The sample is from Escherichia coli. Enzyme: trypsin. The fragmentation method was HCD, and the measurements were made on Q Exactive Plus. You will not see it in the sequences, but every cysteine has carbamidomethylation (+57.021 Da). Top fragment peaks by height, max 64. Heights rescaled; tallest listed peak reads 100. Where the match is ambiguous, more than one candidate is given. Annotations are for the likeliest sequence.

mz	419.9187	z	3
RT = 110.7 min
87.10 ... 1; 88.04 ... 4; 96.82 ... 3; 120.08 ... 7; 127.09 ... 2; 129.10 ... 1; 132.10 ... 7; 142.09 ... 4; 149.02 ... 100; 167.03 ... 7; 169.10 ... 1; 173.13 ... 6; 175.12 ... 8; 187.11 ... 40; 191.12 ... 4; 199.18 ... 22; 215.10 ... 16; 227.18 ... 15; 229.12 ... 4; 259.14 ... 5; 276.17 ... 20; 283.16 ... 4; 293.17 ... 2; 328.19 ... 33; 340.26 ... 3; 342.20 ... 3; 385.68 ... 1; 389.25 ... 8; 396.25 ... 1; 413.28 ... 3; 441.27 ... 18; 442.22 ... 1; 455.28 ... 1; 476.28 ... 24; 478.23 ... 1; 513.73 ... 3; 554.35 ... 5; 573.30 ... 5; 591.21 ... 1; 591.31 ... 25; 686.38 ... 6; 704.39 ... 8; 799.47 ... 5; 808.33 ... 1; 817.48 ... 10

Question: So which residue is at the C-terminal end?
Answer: Arginine, R.

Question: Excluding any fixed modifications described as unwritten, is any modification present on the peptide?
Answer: None to report.

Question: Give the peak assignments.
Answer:
175.12 → y1
276.17 → y2
389.25 → y3
476.28 → y4
591.31 → y5
704.39 → y6
817.48 → y7
215.10 → b2
328.19 → b3
441.27 → b4
554.35 → b5
259.14 → y2-NH3
573.30 → y5-H2O
686.38 → y6-H2O
799.47 → y7-H2O
88.04 → a1
187.11 → a2
413.28 → a4
199.18 → internal II-CO
227.18 → internal II
229.12 → internal LD
340.26 → internal IIL
342.20 → internal LLD
455.28 → internal ILLD

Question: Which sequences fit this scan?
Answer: DVIILLDSITR
Estimated probability: 99%

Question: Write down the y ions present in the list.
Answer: y1, y2, y3, y4, y5, y6 and y7.

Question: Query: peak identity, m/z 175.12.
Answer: The peak at m/z 175.12 is assigned to y1, which represents the last residue (R), charge 1+.

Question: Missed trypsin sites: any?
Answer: There are none.